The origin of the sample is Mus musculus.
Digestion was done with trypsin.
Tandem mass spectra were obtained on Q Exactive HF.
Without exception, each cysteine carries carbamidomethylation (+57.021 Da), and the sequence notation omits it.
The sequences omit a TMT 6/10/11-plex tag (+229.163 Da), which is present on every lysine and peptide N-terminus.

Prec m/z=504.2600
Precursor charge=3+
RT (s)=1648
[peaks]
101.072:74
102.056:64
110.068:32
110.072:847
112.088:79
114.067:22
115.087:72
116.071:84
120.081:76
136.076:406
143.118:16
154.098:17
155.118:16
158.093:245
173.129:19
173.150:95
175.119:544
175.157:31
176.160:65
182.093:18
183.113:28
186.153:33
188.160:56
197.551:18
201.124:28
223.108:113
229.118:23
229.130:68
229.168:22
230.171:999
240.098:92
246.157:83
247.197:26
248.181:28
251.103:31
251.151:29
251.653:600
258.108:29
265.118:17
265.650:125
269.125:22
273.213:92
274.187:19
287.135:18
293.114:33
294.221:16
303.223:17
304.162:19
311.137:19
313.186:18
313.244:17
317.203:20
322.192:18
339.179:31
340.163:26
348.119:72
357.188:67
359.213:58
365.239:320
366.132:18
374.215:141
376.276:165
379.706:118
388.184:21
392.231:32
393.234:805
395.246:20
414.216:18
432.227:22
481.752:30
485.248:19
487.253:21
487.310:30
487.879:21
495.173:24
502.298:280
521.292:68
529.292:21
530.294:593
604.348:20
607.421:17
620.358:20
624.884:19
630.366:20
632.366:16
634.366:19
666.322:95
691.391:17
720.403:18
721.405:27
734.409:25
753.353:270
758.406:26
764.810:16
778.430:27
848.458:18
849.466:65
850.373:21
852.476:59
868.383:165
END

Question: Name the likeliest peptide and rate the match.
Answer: YHLDSYEQAR
Estimated confidence: fairly confident

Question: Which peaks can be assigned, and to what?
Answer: y1+ +R (175.119); y2+ +A (246.157); y3+ +Q (374.215); y5+ +YE (666.322); y6+ +S (753.353); y7+ +D (868.383); b1+ +Y (393.234); b2+ +H (530.294); b2++ (265.650); b3++ +L (322.192); b4+ +D (758.406); b4++ (379.706); y1-NH3+ (158.093); y2-NH3+ (229.130); y3-NH3+ (357.188); y4-H2O+ (485.248); y7-H2O+ (850.373); b3-H2O++ (313.186); b5-H2O++ (414.216); a1+ (365.239); a2+ (502.298); LD-CO internal (201.124); SY-CO internal (223.108); LD internal (229.118); EQ-H2O internal (240.098); SY internal (251.103); HL internal (251.151); EQ internal (258.108); YE-CO internal (265.118); YE internal (293.114); DSY-H2O internal (348.119); DSY internal (366.132); DSYE internal (495.173); imm(Q) (101.072); imm(E) (102.056); imm(H) (110.072); imm(R-NH3) (112.088); imm(Y) (136.076); tag ion (230.171)

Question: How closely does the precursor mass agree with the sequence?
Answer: The error is +11.0 ppm, given a calculated m/z of 504.2544.

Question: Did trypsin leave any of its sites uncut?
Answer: Zero.